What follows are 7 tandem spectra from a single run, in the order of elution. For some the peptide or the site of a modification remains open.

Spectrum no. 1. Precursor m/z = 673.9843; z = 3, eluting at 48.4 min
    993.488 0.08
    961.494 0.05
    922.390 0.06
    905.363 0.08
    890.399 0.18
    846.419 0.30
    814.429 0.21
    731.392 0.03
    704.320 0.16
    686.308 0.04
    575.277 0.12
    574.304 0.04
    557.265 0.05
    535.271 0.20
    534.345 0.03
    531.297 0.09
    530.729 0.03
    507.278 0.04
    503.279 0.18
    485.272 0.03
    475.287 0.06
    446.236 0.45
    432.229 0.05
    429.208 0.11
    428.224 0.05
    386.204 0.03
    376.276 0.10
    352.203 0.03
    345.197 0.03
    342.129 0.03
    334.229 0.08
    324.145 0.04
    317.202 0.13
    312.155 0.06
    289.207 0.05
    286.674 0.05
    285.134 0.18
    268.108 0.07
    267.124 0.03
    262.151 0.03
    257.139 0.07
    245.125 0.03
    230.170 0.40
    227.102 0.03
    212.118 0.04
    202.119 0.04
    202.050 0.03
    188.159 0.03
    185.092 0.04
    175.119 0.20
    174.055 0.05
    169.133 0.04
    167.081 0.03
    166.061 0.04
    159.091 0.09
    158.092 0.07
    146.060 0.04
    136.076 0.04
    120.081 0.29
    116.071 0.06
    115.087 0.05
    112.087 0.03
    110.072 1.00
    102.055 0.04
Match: [TMT6plex]-SWPVDFHW[Dioxidation]EEPSSR [45%] or [TMT6plex]-SW[Dioxidation]PVDFHWEEPSSR [35%] or anything else [20%]
Too few site-determining ions to place the modification firmly.
Explained peaks for the leading candidate:
    993.488 0.08 "?"
    961.494 0.05 "b6"
    922.390 0.06 "y7"
    905.363 0.08 "y7-NH3"
    890.399 0.18 "?"
    846.419 0.30 "?"
    814.429 0.21 "b5"
    731.392 0.03 "?"
    704.320 0.16 "y6"
    686.308 0.04 "y6-H2O"
    575.277 0.12 "y5"
    574.304 0.04 "?"
    557.265 0.05 "y5-H2O"
    535.271 0.20 "?"
    534.345 0.03 "?"
    531.297 0.09 "?"
    530.729 0.03 "?"
    507.278 0.04 "?"
    503.279 0.18 "b2"
    485.272 0.03 "b2-H2O"
    475.287 0.06 "a2"
    446.236 0.45 "y4"
    432.229 0.05 "?"
    429.208 0.11 "y4-NH3"
    428.224 0.05 "y4-H2O"
    386.204 0.03 "?"
    376.276 0.10 "?"
    352.203 0.03 "?"
    345.197 0.03 "?"
    342.129 0.03 "?"
    334.229 0.08 "?"
    324.145 0.04 "?"
    317.202 0.13 "b1"
    312.155 0.06 "PVD internal"
    289.207 0.05 "a1"
    286.674 0.05 "?"
    285.134 0.18 "FH internal"
    268.108 0.07 "?"
    267.124 0.03 "?"
    262.151 0.03 "y2"
    257.139 0.07 "FH-CO internal"
    245.125 0.03 "y2-NH3"
    230.170 0.40 "cleaved tag"
    227.102 0.03 "EP internal"
    212.118 0.04 "?"
    202.119 0.04 "?"
    202.050 0.03 "?"
    188.159 0.03 "?"
    185.092 0.04 "PS internal"
    175.119 0.20 "y1"
    174.055 0.05 "?"
    169.133 0.04 "?"
    167.081 0.03 "PS-H2O internal"
    166.061 0.04 "?"
    159.091 0.09 "W immonium"
    158.092 0.07 "y1-NH3"
    146.060 0.04 "?"
    136.076 0.04 "?"
    120.081 0.29 "F immonium"
    116.071 0.06 "?"
    115.087 0.05 "?"
    112.087 0.03 "R-NH3 immonium"
    110.072 1.00 "H immonium"
    102.055 0.04 "E immonium"

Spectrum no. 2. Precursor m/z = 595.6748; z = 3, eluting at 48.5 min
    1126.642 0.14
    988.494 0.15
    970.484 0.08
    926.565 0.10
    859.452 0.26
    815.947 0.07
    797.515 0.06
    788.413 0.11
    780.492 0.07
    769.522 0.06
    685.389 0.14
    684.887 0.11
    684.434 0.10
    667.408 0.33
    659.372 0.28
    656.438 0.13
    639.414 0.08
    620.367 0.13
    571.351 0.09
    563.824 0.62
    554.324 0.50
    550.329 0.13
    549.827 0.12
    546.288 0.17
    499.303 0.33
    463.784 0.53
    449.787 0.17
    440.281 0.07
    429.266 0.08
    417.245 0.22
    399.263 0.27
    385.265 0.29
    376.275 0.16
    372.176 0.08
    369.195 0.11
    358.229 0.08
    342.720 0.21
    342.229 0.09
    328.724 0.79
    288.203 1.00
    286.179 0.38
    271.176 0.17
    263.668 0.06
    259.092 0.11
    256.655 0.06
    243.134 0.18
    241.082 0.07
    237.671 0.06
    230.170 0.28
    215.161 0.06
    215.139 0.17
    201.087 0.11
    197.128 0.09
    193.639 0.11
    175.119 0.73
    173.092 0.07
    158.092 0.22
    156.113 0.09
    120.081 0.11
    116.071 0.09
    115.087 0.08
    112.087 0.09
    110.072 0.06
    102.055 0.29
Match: [TMT6plex]-RANLLQ[Deamidated]AEIEELR [99%]
Matched intensity: 76% | Residues the ladder does not order: A2-N3
Explained peaks:
    1126.642 0.14 "b8"
    988.494 0.15 "y8"
    970.484 0.08 "y8-H2O"
    926.565 0.10 "b6"
    859.452 0.26 "y7"
    815.947 0.07 "?"
    797.515 0.06 "b5"
    788.413 0.11 "y6"
    780.492 0.07 "b5-NH3"
    769.522 0.06 "a5"
    685.389 0.14 "b10++ isotope"
    684.887 0.11 "b10++"
    684.434 0.10 "b4"
    667.408 0.33 "b4-NH3"
    659.372 0.28 "y5"
    656.438 0.13 "a4"
    639.414 0.08 "?"
    620.367 0.13 "b9++"
    571.351 0.09 "b3"
    563.824 0.62 "b8++"
    554.324 0.50 "b3-NH3"
    550.329 0.13 "?"
    549.827 0.12 "?"
    546.288 0.17 "y4"
    499.303 0.33 "b7++"
    463.784 0.53 "b6++"
    449.787 0.17 "?"
    440.281 0.07 "b2-NH3"
    429.266 0.08 "?"
    417.245 0.22 "y3"
    399.263 0.27 "b5++"
    385.265 0.29 "?"
    376.275 0.16 "?"
    372.176 0.08 "EIE internal"
    369.195 0.11 "?"
    358.229 0.08 "?"
    342.720 0.21 "b4++"
    342.229 0.09 "?"
    328.724 0.79 "?"
    288.203 1.00 "y2"
    286.179 0.38 "b3++"
    271.176 0.17 "y2-NH3"
    263.668 0.06 "?"
    259.092 0.11 "EE internal"
    256.655 0.06 "?"
    243.134 0.18 "LQ[Deamidated] internal"
    241.082 0.07 "EE-H2O internal"
    237.671 0.06 "?"
    230.170 0.28 "cleaved tag"
    215.161 0.06 "?"
    215.139 0.17 "LQ[Deamidated]-CO internal"
    201.087 0.11 "Q[Deamidated]A internal"
    197.128 0.09 "?"
    193.639 0.11 "b1++"
    175.119 0.73 "y1"
    173.092 0.07 "Q[Deamidated]A-CO internal"
    158.092 0.22 "y1-NH3"
    156.113 0.09 "?"
    120.081 0.11 "?"
    116.071 0.09 "?"
    115.087 0.08 "?"
    112.087 0.09 "R-NH3 immonium"
    110.072 0.06 "?"
    102.055 0.29 "E immonium"

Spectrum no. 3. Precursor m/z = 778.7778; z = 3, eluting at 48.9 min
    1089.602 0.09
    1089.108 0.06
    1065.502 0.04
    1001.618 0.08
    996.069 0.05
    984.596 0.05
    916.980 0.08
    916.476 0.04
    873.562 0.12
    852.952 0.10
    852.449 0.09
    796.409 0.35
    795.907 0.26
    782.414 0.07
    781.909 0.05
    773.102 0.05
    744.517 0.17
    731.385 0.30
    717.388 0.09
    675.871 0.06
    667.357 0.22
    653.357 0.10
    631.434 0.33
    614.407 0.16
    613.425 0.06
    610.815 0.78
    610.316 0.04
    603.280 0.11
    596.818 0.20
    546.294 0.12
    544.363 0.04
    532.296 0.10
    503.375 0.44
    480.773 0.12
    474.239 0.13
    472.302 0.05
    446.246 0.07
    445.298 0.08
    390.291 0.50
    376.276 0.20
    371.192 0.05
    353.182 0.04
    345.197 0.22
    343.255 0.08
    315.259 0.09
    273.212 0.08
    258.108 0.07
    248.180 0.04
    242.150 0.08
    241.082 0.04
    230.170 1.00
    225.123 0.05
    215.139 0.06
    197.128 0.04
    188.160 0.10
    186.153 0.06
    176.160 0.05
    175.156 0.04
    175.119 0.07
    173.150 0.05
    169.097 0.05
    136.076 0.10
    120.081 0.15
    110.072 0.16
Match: not identified

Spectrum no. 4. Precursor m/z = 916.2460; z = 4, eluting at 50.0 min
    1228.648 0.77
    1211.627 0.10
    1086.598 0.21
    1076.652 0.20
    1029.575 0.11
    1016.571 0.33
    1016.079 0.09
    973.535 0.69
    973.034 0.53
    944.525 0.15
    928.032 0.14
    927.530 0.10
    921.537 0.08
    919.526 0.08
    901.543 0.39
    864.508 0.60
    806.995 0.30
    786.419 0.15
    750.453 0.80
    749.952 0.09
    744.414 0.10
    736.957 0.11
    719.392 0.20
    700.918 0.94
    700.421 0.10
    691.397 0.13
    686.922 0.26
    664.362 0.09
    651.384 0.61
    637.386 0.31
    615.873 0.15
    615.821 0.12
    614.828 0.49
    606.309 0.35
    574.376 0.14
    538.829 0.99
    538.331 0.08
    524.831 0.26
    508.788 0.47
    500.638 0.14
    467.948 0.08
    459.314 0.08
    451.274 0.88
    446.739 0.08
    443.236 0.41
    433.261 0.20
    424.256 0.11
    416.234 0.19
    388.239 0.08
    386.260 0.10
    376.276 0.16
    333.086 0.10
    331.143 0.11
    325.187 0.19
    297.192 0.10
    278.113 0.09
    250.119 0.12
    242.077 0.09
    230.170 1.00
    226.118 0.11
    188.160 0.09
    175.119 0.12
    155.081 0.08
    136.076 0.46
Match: [TMT6plex]-GEW[Trp->Kynurenin]IK[TMT6plex]PGAVVIDC[Carbamidomethyl]GINYVPDDTK[TMT6plex]PNGR [90%]
Matched intensity: 81% | Residues the ladder does not order: G1-E2, P6-A8, P19-D20, T22-K23, P24-G26
Explained peaks:
    1228.648 0.77 "y9"
    1211.627 0.10 "y9-NH3"
    1086.598 0.21 "b16++"
    1076.652 0.20 "b5"
    1029.575 0.11 "b15++"
    1016.571 0.33 "y7"
    1016.079 0.09 "?"
    973.535 0.69 "b14++ isotope"
    973.034 0.53 "b14++"
    944.525 0.15 "b13++"
    928.032 0.14 "?"
    927.530 0.10 "?"
    921.537 0.08 "?"
    919.526 0.08 "?"
    901.543 0.39 "y6"
    864.508 0.60 "b12++"
    806.995 0.30 "b11++"
    786.419 0.15 "PDDTK[TMT6plex] internal"
    750.453 0.80 "b10++"
    749.952 0.09 "?"
    744.414 0.10 "?"
    736.957 0.11 "?"
    719.392 0.20 "b4"
    700.918 0.94 "b9++"
    700.421 0.10 "?"
    691.397 0.13 "a4"
    686.922 0.26 "?"
    664.362 0.09 "y10++"
    651.384 0.61 "b8++"
    637.386 0.31 "?"
    615.873 0.15 "?"
    615.821 0.12 "?"
    614.828 0.49 "y9++"
    606.309 0.35 "b3"
    574.376 0.14 "?"
    538.829 0.99 "b5++"
    538.331 0.08 "?"
    524.831 0.26 "?"
    508.788 0.47 "y7++"
    500.638 0.14 "?"
    467.948 0.08 "?"
    459.314 0.08 "TK[TMT6plex] internal"
    451.274 0.88 "y6++"
    446.739 0.08 "?"
    443.236 0.41 "y4"
    433.261 0.20 "?"
    424.256 0.11 "PGAVV internal"
    416.234 0.19 "b2"
    388.239 0.08 "a2"
    386.260 0.10 "?"
    376.276 0.16 "?"
    333.086 0.10 "DC[Carbamidomethyl]G internal"
    331.143 0.11 "C[Carbamidomethyl]GI internal"
    325.187 0.19 "PGAV internal"
    297.192 0.10 "?"
    278.113 0.09 "NY internal"
    250.119 0.12 "NY-CO internal"
    242.077 0.09 "?"
    230.170 1.00 "cleaved tag"
    226.118 0.11 "PGA internal"
    188.160 0.09 "?"
    175.119 0.12 "y1"
    155.081 0.08 "PG internal"
    136.076 0.46 "Y immonium"

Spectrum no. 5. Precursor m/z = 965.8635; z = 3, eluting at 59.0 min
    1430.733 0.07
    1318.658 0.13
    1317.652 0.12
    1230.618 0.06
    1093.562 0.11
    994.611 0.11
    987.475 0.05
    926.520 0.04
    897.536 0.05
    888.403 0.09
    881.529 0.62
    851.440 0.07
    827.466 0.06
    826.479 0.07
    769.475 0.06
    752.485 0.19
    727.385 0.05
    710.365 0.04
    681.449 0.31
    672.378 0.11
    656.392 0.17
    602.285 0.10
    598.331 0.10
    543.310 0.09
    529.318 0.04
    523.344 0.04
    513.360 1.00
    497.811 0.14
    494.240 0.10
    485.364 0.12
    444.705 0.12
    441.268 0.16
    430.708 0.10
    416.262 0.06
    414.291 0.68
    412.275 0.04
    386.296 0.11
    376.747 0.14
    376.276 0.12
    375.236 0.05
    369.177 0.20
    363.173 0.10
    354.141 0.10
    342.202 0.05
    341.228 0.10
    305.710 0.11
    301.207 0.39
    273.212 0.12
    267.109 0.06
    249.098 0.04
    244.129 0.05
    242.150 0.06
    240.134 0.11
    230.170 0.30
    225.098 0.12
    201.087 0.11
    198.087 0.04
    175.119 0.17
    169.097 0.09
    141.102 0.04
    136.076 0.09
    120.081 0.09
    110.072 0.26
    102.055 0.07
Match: no reliable match

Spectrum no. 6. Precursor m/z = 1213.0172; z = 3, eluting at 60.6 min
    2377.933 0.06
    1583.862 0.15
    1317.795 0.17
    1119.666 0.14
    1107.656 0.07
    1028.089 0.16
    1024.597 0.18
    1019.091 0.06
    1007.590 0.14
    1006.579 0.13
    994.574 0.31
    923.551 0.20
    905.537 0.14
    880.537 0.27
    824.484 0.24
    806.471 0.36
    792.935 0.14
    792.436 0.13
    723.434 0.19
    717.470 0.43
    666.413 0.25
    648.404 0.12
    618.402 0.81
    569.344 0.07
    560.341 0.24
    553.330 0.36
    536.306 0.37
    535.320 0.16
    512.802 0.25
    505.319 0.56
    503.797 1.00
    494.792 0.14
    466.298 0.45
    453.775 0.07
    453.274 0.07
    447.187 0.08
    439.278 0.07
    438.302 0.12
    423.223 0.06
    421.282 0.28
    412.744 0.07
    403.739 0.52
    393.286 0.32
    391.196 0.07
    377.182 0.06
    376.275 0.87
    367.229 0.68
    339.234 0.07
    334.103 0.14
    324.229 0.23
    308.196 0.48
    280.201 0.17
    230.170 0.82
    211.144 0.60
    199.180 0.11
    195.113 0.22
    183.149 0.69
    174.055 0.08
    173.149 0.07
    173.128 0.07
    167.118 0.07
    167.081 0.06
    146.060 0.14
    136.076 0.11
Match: [TMT6plex]-HVSLGTVTLLW[Dioxidation]DPPLIDGGSPIINYVIEK[TMT6plex] [85%] or anything else [15%]
Matched intensity: 90% | Residues the ladder does not order: L10-D12, P13-S20, P21-I22
Explained peaks:
    2377.933 0.06 "?"
    1583.862 0.15 "b12"
    1317.795 0.17 "y9"
    1119.666 0.14 "b9-H2O"
    1107.656 0.07 "y7"
    1028.089 0.16 "?"
    1024.597 0.18 "b8"
    1019.091 0.06 "?"
    1007.590 0.14 "b8-H2O isotope"
    1006.579 0.13 "b8-H2O"
    994.574 0.31 "y6"
    923.551 0.20 "b7"
    905.537 0.14 "b7-H2O"
    880.537 0.27 "y5"
    824.484 0.24 "b6"
    806.471 0.36 "b6-H2O"
    792.935 0.14 "b12++ isotope"
    792.436 0.13 "b12++"
    723.434 0.19 "b5"
    717.470 0.43 "y4"
    666.413 0.25 "b4"
    648.404 0.12 "b4-H2O"
    618.402 0.81 "y3"
    569.344 0.07 "b9++"
    560.341 0.24 "b9-H2O++"
    553.330 0.36 "b3"
    536.306 0.37 "PPLID internal"
    535.320 0.16 "b3-H2O"
    512.802 0.25 "b8++"
    505.319 0.56 "y2"
    503.797 1.00 "b8-H2O++"
    494.792 0.14 "?"
    466.298 0.45 "b2"
    453.775 0.07 "b7-H2O++ isotope"
    453.274 0.07 "b7-H2O++"
    447.187 0.08 "LW[Dioxidation]D internal"
    439.278 0.07 "?"
    438.302 0.12 "a2"
    423.223 0.06 "DPPL internal"
    421.282 0.28 "PPLI internal"
    412.744 0.07 "b6++"
    403.739 0.52 "b6-H2O++"
    393.286 0.32 "?"
    391.196 0.07 "INY internal"
    377.182 0.06 "NYV internal"
    376.275 0.87 "y1"
    367.229 0.68 "b1"
    339.234 0.07 "a1"
    334.103 0.14 "W[Dioxidation]D internal"
    324.229 0.23 "PLI internal"
    308.196 0.48 "PPL internal"
    280.201 0.17 "?"
    230.170 0.82 "cleaved tag"
    211.144 0.60 "PL internal"
    199.180 0.11 "?"
    195.113 0.22 "PP internal"
    183.149 0.69 "PL-CO internal"
    174.055 0.08 "?"
    173.149 0.07 "?"
    173.128 0.07 "?"
    167.118 0.07 "PP-CO internal"
    167.081 0.06 "?"
    146.060 0.14 "?"
    136.076 0.11 "Y immonium"

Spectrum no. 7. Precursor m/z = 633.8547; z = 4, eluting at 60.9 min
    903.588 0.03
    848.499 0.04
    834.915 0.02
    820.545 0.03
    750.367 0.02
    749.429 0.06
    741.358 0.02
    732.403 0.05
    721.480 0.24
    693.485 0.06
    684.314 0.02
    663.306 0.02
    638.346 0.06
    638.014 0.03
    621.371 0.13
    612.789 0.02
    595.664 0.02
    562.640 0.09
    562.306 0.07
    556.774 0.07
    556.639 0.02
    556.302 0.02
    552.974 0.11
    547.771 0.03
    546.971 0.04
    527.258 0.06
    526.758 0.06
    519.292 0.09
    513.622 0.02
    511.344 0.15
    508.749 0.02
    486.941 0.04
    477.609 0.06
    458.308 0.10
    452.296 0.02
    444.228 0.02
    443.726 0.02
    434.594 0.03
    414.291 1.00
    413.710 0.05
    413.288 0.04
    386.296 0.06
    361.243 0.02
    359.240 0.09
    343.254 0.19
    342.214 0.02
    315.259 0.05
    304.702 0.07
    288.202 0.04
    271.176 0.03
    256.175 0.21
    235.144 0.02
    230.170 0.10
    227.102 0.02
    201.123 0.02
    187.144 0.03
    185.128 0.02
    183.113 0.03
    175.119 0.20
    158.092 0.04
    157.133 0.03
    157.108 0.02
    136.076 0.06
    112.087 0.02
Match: [TMT6plex]-LAPPLVTLLSGEPEVQYVALR and a calcium ion in place of two protons (+37.947 Da), position not fixed by the fragments [90%]
Explained peaks:
    903.588 0.03 "b7-H2O"
    848.499 0.04 "y7"
    834.915 0.02 "?"
    820.545 0.03 "b6"
    750.367 0.02 "?"
    749.429 0.06 "y6"
    741.358 0.02 "y13-NH3++"
    732.403 0.05 "y6-NH3"
    721.480 0.24 "b5"
    693.485 0.06 "a5"
    684.314 0.02 "y12-H2O++"
    663.306 0.02 "?"
    638.346 0.06 "?"
    638.014 0.03 "?"
    621.371 0.13 "y5"
    612.789 0.02 "?"
    595.664 0.02 "?"
    562.640 0.09 "?"
    562.306 0.07 "?"
    556.774 0.07 "?"
    556.639 0.02 "?"
    556.302 0.02 "?"
    552.974 0.11 "?"
    547.771 0.03 "?"
    546.971 0.04 "?"
    527.258 0.06 "?"
    526.758 0.06 "?"
    519.292 0.09 "?"
    513.622 0.02 "?"
    511.344 0.15 "b3"
    508.749 0.02 "?"
    486.941 0.04 "?"
    477.609 0.06 "?"
    458.308 0.10 "y4"
    452.296 0.02 "?"
    444.228 0.02 "?"
    443.726 0.02 "?"
    434.594 0.03 "?"
    414.291 1.00 "b2"
    413.710 0.05 "?"
    413.288 0.04 "?"
    386.296 0.06 "a2"
    361.243 0.02 "?"
    359.240 0.09 "y3"
    343.254 0.19 "b1"
    342.214 0.02 "y3-NH3"
    315.259 0.05 "a1"
    304.702 0.07 "?"
    288.202 0.04 "y2"
    271.176 0.03 "y2-NH3"
    256.175 0.21 "?"
    235.144 0.02 "?"
    230.170 0.10 "cleaved tag"
    227.102 0.02 "PE internal"
    201.123 0.02 "VT internal"
    187.144 0.03 "?"
    185.128 0.02 "AL internal"
    183.113 0.03 "VT-H2O internal"
    175.119 0.20 "y1"
    158.092 0.04 "y1-NH3"
    157.133 0.03 "AL-CO internal"
    157.108 0.02 "y1-H2O"
    136.076 0.06 "Y immonium"
    112.087 0.02 "R-NH3 immonium"

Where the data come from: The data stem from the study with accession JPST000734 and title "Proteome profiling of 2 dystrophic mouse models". Organism: Mus musculus. Conditions of this sample: strain: C57BL/6 background; material: tibialis anterior muscle; health: mixed: healthy and Duchenne muscular dystrophy models; multiplexed genotypes: wild type, mdx, mdx52 (3 mice each); fraction: IEF fraction 56. The proteins underwent trypsin digestion. Instrument: Q Exactive; fragmentation: HCD.